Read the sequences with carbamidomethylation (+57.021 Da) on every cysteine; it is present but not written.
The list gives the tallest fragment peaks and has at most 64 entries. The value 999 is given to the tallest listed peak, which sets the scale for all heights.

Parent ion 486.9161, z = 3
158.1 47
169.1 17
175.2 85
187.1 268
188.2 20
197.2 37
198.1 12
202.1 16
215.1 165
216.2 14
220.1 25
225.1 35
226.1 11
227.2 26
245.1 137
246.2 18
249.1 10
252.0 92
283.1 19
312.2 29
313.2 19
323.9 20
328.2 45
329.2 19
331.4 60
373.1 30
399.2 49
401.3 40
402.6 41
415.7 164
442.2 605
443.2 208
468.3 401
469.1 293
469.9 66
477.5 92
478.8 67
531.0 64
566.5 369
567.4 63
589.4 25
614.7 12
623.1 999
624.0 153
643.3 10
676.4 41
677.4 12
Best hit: DVLAQYHEAKER
Confidence: 99%
Also possible: none in contention
PTMs: none | Monoisotopic mass: 1457.7263 Da | Error: +0.1 ppm | Matched intensity: 47% | Source protein: Transcription regulatory protein SNF6 (SNF6, P18888) | Neutral mass: 1457.726 Da | Residues whose order the peaks leave open: D1-V2, Q5-E8, A9-E11
Matched peaks: 158.1 y1-NH3, 175.2 y1, 187.1 a2, 197.2 b2-H2O, 215.1 b2, 328.2 b3, 399.2 b4, 415.7 y10^3, 478.8 b8^2, 531.0 y8^2, 566.5 y9^2, 623.1 y10^2

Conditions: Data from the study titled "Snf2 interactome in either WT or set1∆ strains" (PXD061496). The sample was prepared from Saccharomyces cerevisiae. Sample details: material: Snf2-GFP affinity purification; extract: GFP nanobody pull-down, in-gel trypsin digest. The digest was prepared with trypsin. Analysis was carried out on Orbitrap Fusion. Fragment tolerance: 0.5 m/z.